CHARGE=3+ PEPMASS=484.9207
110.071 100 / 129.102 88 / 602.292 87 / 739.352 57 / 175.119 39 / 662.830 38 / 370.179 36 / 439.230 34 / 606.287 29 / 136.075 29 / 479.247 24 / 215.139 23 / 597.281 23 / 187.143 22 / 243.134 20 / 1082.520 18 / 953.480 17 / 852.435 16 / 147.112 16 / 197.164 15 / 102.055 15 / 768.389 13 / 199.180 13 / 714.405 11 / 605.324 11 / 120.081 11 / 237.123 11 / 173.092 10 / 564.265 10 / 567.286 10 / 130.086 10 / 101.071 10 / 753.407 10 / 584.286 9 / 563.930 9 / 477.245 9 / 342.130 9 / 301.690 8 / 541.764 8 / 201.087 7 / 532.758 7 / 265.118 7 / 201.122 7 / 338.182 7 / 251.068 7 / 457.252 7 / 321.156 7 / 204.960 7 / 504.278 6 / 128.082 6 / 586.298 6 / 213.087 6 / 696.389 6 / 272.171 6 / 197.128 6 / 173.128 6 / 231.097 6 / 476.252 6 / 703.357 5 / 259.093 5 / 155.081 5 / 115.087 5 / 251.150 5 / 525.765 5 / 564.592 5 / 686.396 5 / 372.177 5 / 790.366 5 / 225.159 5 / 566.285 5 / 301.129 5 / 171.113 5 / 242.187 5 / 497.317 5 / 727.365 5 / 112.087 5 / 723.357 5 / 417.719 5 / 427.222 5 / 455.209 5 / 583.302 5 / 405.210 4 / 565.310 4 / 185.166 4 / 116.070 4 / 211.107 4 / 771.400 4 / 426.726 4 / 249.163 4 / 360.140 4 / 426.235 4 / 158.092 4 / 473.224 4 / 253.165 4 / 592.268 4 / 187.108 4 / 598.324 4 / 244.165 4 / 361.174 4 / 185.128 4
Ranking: no confident match
Measured neutral mass: 1451.740 Da

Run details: The peptides result from digestion with trypsin. MS/MS on Orbitrap Fusion, fragmentation by HCD.